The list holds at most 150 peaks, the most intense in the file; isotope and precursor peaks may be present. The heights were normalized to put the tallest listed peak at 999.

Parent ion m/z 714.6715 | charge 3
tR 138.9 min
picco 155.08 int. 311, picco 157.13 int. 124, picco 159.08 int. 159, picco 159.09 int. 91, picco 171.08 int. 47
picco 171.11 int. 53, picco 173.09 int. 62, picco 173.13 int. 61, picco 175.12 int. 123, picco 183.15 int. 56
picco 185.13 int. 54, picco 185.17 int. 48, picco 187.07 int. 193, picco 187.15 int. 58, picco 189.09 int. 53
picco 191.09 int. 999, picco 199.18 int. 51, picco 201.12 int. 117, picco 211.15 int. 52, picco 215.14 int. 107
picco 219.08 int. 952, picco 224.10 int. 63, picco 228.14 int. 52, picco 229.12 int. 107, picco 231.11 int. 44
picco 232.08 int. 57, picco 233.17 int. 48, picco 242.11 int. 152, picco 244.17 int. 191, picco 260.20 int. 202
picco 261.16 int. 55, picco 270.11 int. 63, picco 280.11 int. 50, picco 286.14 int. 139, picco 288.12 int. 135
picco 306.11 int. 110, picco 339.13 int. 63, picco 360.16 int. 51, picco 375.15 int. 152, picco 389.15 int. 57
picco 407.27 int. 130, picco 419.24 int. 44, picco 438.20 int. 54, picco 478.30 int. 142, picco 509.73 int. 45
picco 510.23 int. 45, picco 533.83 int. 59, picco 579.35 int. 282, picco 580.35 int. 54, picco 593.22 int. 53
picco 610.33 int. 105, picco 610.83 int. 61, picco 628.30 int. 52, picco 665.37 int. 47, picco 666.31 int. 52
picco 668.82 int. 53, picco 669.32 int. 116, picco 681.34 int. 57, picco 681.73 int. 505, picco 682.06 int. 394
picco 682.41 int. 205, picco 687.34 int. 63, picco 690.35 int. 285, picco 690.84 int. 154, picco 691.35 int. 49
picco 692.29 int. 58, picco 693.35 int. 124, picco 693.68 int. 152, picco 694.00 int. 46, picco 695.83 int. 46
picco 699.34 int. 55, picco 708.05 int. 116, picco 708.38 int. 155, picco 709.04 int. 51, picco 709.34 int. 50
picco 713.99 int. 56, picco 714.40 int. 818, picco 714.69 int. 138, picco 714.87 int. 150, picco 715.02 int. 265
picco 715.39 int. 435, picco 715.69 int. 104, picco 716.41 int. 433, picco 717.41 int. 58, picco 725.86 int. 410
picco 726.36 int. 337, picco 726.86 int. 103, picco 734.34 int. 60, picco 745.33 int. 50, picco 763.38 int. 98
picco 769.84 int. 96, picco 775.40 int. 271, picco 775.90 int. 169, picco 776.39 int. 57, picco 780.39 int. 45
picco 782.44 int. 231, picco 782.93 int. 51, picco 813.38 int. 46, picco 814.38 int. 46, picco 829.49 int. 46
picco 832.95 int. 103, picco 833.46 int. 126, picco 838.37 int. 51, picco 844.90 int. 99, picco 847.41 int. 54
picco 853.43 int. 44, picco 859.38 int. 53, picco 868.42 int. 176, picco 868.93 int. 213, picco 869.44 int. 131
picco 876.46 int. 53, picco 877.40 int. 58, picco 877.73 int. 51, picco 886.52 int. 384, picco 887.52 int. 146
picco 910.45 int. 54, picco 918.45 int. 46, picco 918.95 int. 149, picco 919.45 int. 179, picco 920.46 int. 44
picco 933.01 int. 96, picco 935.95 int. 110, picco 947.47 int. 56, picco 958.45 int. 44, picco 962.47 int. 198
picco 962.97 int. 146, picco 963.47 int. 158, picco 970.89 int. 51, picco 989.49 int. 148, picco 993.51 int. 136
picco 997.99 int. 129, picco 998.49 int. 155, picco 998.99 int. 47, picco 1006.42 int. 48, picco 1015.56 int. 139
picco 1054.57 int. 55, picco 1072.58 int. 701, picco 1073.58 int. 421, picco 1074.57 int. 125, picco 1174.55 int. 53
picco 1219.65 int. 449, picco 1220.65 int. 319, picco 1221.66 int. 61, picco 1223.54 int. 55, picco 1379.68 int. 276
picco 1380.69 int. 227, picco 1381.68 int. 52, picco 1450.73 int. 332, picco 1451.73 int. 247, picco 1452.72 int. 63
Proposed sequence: M(ox)ASTGEVAC(cam)FGEGIHTAFLK
Match confidence: 0.99
Formula: C93H144N24O30S2 | Error: +0.2 ppm | Bond coverage: 17 of 19 | From protein: Carbamoyl-phosphate synthase [ammonia], mitochondrial (Cps1, Q8C196) | Location: 1329-1348 | Precursor neutral mass: 2140.993 Da | Peptide ends: one end was not made by the enzyme
Peak assignments:
155.08	b2-CH4SO
159.08	internal AS
171.08	internal ST-H2O
171.11	internal VA
173.09	internal TA
187.07	internal GE
189.09	internal ST
191.09	a2
201.12	internal EV-CO
219.08	b2
229.12	internal EV
232.08	internal AC(cam)
233.17	internal FL-CO
242.11	b3-CH4SO
260.20	y2
261.16	internal FL
270.11	internal TGE-H2O
286.14	internal GEV
288.12	internal TGE
306.11	b3
375.15	internal STGE
389.15	b4-H2O
407.27	y3
478.30	y4
579.35	y5
580.35	y5+i
593.22	b6
610.33	y11(2+)
610.83	y11(2+)+i
628.30	b7-CH4SO
681.34	y12-H2O(2+)
690.35	y12(2+)
690.84	y12(2+)+i
691.35	y12(2+)+2i
692.29	b7
693.35	precursor-CH4SO(3+)
693.68	precursor-CH4SO(3+)+i
716.41	y6
717.41	y6+i
725.86	y13(2+)
726.36	y13(2+)+i
726.86	y13(2+)+2i
775.40	y14(2+)
775.90	y14(2+)+i
829.49	y7
859.38	b17-H2O(2+)
868.42	y16(2+)
868.93	y16(2+)+i
886.52	y8
887.52	y8+i
918.95	y17(2+)
919.45	y17(2+)+i
962.47	y18(2+)
962.97	y18(2+)+i
963.47	y18(2+)+2i
997.99	y19(2+)
998.49	y19(2+)+i
1015.56	y9
1054.57	y10-H2O
1072.58	y10
1073.58	y10+i
1219.65	y11
1220.65	y11+i
1379.68	y12
1380.69	y12+i
1381.68	y12+2i
1450.73	y13
1451.73	y13+i

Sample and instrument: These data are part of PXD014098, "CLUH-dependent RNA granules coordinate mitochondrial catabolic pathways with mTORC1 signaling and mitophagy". This one is from Mus musculus. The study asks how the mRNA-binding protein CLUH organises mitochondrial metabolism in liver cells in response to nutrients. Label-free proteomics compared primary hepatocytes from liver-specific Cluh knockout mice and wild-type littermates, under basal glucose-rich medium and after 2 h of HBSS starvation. Recorded for this sample: material: primary hepatocytes; genotype: liver-specific Cluh knockout. Protease used: trypsin. Measured on Q Exactive (HCD).